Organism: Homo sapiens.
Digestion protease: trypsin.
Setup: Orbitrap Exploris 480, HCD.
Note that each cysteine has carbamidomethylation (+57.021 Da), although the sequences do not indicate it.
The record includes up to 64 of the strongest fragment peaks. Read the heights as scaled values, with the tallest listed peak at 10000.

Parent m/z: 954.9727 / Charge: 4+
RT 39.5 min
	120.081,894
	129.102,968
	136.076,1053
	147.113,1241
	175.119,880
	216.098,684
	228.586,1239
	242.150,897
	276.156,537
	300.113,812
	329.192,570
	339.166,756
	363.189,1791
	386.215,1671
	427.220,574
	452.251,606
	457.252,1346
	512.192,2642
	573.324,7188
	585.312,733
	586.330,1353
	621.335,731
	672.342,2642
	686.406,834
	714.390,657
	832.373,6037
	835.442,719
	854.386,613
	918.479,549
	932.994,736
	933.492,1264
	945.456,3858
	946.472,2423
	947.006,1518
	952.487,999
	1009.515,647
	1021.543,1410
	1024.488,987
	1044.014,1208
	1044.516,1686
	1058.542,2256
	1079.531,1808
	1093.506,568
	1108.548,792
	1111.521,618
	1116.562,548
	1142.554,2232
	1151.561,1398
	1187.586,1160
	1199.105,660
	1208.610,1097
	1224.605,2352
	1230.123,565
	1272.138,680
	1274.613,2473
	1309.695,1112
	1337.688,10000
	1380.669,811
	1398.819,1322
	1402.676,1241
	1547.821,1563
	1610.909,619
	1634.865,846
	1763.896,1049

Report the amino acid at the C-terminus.
R = arginine.

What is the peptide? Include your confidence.
LQHELSLMGPVVHEVSDSQAGSLQSELLCSQAGGPR - 99%

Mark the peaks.
175.12 y1, 216.10 internal AGS, 242.15 b2, 329.19 y3, 386.22 y4, 457.25 y5, 585.31 y6, 621.34 b5, 672.34 y7, 832.37 y8, 835.44 b15++, 945.46 y9, 952.49 b8, 1009.52 b9, 1044.01 b19++, 1044.52 b19++ isotope, 1058.54 y10, 1079.53 b20++, 1142.55 b22-H2O++, 1151.56 b22++, 1187.59 y11, 1199.11 b23-H2O++, 1272.14 b24++, 1274.61 y12, 1402.68 y13